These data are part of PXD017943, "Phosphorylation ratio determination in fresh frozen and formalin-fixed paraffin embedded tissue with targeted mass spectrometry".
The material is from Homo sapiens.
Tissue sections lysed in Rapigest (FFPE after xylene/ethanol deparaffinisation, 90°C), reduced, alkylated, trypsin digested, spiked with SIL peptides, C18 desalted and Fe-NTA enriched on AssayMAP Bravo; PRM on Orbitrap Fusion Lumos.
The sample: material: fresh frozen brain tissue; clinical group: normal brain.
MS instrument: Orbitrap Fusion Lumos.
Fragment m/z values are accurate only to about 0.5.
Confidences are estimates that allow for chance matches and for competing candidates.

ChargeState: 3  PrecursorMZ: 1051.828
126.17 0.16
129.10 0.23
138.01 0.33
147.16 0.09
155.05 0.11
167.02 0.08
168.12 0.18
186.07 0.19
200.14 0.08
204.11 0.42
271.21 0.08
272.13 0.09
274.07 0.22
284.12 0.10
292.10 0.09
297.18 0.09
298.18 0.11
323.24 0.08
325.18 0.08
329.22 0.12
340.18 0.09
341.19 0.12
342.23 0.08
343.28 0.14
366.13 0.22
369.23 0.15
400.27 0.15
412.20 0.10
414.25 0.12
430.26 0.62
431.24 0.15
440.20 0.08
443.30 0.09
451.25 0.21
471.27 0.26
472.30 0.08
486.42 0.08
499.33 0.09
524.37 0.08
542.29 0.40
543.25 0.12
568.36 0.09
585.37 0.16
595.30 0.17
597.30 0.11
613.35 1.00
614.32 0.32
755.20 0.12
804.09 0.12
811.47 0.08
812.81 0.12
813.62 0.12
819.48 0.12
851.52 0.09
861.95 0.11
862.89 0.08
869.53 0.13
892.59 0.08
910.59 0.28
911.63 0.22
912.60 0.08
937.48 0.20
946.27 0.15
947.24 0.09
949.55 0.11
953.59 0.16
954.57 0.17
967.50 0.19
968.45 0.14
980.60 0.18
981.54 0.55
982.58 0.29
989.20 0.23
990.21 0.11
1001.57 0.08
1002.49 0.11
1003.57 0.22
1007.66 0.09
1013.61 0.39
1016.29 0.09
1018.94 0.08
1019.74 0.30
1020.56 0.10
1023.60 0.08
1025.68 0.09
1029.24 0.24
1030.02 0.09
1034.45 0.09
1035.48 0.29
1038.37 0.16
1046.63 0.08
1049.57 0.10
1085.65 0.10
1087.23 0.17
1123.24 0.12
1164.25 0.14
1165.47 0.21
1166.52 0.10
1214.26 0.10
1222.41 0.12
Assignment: KAEAAAAPTVAPGPAQPGHVS(+79.97)PTPATTS(+79.97)PGEK
Assignment confidence: 0.75
Next best: KAEAAAAPTVAPGPAQPGHVSPT(+79.97)PATTS(+79.97)PGEK [0.20]
Positional isomers that this scan does not fully resolve.
Taxon: Homo sapiens
Neutral mass: 3152.462 Da
Matched peaks for the leading candidate: 129.10 = y(1)-H2O | 147.16 = y(1) | 200.14 = b(2) | 329.22 = b(3) | 400.27 = b(4) | 412.20 = y(4)-H2O | 430.26 = y(4) | 431.24 = y(4)+i | 443.30 = a(5) | 471.27 = b(5) | 472.30 = b(5)+i | 499.33 = y(5)-H3PO4 | 524.37 = b(6)-H2O | 542.29 = b(6) | 543.25 = b(6)+i | 568.36 = b(13)^2 | 595.30 = b(7)-H2O | 597.30 = y(5) | 613.35 = b(7) | 614.32 = b(7)+i | 811.47 = b(9) | 861.95 = y(16)^2 or b(19)^2 | 869.53 = y(9)-H3PO4 | 892.59 = b(10)-H2O | 910.59 = b(10) | 967.50 = y(9) | 968.45 = y(9)+i | 981.54 = b(11) | 982.58 = b(11)+i | 1087.23 = y(21)^2 | 1165.47 = y(11) | 1166.52 = y(11)+i